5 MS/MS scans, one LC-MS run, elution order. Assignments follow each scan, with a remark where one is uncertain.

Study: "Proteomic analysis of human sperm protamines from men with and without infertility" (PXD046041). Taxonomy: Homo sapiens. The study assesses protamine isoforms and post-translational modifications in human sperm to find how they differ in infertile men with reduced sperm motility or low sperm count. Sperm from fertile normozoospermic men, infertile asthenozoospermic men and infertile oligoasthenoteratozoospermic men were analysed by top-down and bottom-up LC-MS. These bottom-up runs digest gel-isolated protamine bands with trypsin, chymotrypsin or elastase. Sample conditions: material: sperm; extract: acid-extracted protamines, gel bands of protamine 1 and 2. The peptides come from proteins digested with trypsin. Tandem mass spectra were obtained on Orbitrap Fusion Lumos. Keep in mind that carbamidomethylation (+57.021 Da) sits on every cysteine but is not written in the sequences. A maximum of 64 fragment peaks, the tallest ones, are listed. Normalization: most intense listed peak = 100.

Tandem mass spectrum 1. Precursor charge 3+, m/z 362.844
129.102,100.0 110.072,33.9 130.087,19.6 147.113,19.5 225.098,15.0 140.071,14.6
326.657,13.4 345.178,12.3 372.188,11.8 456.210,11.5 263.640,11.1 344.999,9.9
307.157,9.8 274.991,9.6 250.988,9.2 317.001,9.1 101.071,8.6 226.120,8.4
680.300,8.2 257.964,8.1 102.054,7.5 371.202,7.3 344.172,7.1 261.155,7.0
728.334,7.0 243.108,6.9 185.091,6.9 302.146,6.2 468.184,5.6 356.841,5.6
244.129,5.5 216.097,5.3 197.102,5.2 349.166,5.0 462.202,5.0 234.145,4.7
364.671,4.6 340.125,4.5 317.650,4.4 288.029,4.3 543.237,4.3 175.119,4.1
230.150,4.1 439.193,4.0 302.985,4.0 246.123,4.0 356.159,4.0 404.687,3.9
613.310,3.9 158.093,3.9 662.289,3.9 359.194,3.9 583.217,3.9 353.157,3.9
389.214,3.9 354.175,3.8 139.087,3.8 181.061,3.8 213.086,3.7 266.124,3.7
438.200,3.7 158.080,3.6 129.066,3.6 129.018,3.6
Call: ETKN[Deamidated]SHQNK
Probability correct: 99%
Mods: deamidation on N4
Theoretical neutral mass: 1085.5102 Da
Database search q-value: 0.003
Measured neutral mass: 1085.510 Da
Ion assignments: 101.07: immonium Q, 102.05: a1+, 110.07: immonium H, 129.10: y1-H2O+, 130.09: y1-NH3+, 147.11: y1+, 213.09: b2-H2O+, 244.13: y2-NH3+, 261.16: y2+, 263.64: y4++, 307.16: y5++, 340.13: N[Deamidated]SH internal, 345.18: TKN[Deamidated] internal, 353.16: SHQ internal, 356.16: y6-NH3++, 356.84: parent-H2O+++, 359.19: b3+, 364.67: y6++, 371.20: y3-H2O+, 372.19: y3-NH3+, 389.21: y3+, 404.69: b7-H2O++, 456.21: b4-H2O+, 462.20: b8-NH3++, 468.18: N[Deamidated]SHQ internal, 543.24: b5-H2O+, 613.31: y5+, 680.30: b6-H2O+, 728.33: y6+

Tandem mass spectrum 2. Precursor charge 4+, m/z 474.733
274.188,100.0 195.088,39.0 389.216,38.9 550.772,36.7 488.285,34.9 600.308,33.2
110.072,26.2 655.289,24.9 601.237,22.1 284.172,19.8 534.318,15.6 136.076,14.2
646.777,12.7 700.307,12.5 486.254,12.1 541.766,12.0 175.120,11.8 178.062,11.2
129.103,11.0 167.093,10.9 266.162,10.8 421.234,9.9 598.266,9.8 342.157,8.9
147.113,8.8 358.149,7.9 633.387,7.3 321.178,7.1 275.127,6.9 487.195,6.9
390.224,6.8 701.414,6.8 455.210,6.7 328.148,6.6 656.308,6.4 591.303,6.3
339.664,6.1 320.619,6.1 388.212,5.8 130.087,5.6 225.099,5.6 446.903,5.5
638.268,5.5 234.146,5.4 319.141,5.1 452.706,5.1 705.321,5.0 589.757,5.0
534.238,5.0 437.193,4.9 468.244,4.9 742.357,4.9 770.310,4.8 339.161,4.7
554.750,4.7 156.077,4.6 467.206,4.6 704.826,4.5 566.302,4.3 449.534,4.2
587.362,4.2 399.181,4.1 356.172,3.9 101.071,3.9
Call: NSHQN[Deamidated]KGHYQNVVDVR
Probability correct: 40%
Competing matches: N[Deamidated]SHQNKGHYQNVVDVR (35%); NSHQ[Deamidated]NKGHYQNVVDVR (15%)
Measured neutral mass: 1894.903 Da
Ion assignments (top candidate): 101.07: immonium Q, 110.07: immonium H, 136.08: immonium Y, 167.09: GH-CO internal, 175.12: y1+, 195.09: GH internal, 225.10: b4-H2O++, 274.19: y2+, 389.22: y3+, 399.18: b10+++, 437.19: b11+++, 452.71: b8++, 467.21: b4+, 488.29: y4+, 534.24: b9++, 589.76: b10-NH3++, 598.27: b10++, 646.78: b11-NH3++, 655.29: b11++, 704.83: b12++, 705.32: b12++ 13C

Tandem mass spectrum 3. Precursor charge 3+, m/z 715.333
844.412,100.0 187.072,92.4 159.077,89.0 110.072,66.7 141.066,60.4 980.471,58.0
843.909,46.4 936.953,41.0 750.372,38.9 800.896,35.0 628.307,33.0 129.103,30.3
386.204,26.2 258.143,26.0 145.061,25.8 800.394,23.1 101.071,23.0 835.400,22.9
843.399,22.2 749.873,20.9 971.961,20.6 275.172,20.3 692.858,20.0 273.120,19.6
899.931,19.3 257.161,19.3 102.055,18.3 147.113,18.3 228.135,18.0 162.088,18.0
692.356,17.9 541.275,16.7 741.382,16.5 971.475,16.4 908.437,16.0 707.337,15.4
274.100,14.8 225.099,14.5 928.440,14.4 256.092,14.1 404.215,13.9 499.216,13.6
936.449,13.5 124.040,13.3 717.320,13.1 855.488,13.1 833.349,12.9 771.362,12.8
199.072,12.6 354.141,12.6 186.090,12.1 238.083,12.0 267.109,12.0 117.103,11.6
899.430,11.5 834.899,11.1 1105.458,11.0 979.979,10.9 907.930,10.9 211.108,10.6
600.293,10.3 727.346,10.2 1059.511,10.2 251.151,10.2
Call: GESGQSTNREQ[Deamidated]DLLSHEQK
Probability correct: 55%
Competing matches: GESGQSTN[Deamidated]REQDLLSHEQK (35%)
Measured neutral mass: 2142.977 Da
Ion assignments (top candidate): 101.07: immonium Q, 102.06: immonium E, 110.07: immonium H, 129.10: y1-H2O+, 147.11: y1+, 159.08: a2+, 187.07: b2+, 256.09: b3-H2O+, 257.16: y2-H2O+, 258.14: y2-NH3+, 273.12: SGQ internal, 274.10: b3+, 275.17: y2+, 354.14: SHE internal, 386.20: y3-H2O+, 404.22: y3+, 541.28: y4+, 628.31: y5+, 692.36: y11++, 692.86: y11++ 13C, 741.38: y6+, 834.90: y14-NH3++

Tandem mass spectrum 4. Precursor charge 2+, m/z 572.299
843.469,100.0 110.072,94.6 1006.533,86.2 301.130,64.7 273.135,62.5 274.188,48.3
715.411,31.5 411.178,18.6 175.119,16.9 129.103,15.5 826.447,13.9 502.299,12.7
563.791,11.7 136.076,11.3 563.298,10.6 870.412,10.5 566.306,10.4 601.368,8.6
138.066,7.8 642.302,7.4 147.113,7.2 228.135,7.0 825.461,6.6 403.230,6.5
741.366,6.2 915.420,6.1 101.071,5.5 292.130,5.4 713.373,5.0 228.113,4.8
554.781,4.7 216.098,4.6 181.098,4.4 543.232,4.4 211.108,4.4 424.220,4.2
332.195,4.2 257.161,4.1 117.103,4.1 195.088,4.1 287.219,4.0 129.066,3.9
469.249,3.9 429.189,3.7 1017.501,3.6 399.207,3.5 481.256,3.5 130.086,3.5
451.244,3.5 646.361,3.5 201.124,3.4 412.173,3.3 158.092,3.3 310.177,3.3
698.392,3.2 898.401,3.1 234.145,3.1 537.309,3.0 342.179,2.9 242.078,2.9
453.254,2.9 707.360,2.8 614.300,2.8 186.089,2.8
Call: HYQNVVEVR
Probability correct: 99%
Mods: none
Theoretical neutral mass: 1142.5833 Da
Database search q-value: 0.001
Measured neutral mass: 1142.583 Da
Ion assignments: 101.07: immonium Q, 110.07: immonium H, 136.08: immonium Y, 158.09: y1-NH3+, 175.12: y1+, 257.16: y2-NH3+, 273.14: a2+, 274.19: y2+, 292.13: YQ internal, 301.13: b2+, 342.18: QNV internal, 403.23: y3+, 411.18: b3-H2O+, 429.19: b3+, 502.30: y4+, 543.23: b4+, 563.30: parent-H2O++, 563.79: parent-NH3++, 601.37: y5+, 642.30: b5+, 713.37: a6+, 715.41: y6+, 741.37: b6+, 825.46: y7-H2O+, 826.45: y7-NH3+, 843.47: y7+, 870.41: b7+, 1006.53: y8+

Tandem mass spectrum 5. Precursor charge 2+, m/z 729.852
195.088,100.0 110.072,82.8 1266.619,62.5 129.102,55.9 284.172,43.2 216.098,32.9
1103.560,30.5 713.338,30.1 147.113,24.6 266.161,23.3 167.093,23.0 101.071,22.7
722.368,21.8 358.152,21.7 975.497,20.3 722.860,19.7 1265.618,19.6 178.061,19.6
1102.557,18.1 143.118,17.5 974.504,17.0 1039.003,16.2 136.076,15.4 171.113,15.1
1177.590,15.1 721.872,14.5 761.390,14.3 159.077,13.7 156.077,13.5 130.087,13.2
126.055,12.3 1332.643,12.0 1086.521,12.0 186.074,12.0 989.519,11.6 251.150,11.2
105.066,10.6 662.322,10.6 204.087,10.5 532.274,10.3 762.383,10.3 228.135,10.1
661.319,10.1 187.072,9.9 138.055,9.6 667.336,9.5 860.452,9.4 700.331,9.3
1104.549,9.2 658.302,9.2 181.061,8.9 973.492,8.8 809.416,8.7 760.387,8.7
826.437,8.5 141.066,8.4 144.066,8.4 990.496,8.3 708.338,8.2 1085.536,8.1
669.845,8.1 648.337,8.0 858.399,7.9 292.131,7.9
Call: GHYQNVVEVREE
Probability correct: 99%
Mods: none
Theoretical neutral mass: 1457.6899 Da
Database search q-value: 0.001
Measured neutral mass: 1457.689 Da
Ion assignments: 101.07: immonium Q, 110.07: immonium H, 136.08: immonium Y, 167.09: a2+, 195.09: b2+, 358.15: b3+, 532.27: y4+, 661.32: y5+, 760.39: y6+, 973.49: y8+